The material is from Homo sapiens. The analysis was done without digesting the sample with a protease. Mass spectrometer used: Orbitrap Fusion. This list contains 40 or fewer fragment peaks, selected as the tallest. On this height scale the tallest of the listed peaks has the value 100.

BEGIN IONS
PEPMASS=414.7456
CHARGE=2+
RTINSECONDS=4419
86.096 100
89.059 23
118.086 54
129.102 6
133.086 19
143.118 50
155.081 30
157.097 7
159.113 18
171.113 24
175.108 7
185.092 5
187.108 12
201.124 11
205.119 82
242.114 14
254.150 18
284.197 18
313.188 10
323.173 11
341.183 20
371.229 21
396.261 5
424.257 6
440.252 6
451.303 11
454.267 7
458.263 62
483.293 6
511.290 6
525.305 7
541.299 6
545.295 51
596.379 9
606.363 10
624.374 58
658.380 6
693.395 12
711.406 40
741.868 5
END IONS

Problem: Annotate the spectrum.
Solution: immonium L/I = 86.096; y1 = 118.086; internal GV-CO = 129.102; a2 = 143.118; internal PG = 155.081; internal GV = 157.097; b2 = 171.113; internal SP = 185.092; y2-H2O = 187.108; internal IS = 201.124; y2 = 205.119; internal SPG = 242.114; internal PGV = 254.150; b3 = 284.197; internal SPGV = 341.183; b4 = 371.229; y5-H2O = 440.252; y5 = 458.263; b6 = 525.305; y6 = 545.295; a7 = 596.379; b7-H2O = 606.363; b7 = 624.374; y7 = 658.380; b8-H2O = 693.395; b8 = 711.406

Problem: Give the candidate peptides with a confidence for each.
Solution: GLISPGVSV [0.99]